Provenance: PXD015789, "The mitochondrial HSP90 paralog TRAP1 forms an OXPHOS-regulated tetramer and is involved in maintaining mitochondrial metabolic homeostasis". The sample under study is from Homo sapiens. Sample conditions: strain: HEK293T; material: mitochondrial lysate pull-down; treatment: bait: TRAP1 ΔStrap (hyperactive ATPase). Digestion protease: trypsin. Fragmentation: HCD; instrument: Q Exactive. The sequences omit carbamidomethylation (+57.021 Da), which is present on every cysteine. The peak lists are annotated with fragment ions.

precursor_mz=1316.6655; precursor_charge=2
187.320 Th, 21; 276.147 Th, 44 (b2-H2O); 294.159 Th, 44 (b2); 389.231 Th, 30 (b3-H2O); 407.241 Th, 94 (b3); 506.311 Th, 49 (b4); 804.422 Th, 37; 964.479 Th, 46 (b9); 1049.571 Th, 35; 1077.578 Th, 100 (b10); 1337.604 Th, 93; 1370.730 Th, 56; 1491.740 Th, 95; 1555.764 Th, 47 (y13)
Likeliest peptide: [+27.9949]-HKLVSDGQALPEM[+15.9949]EIHLQTNAEK, probability 30%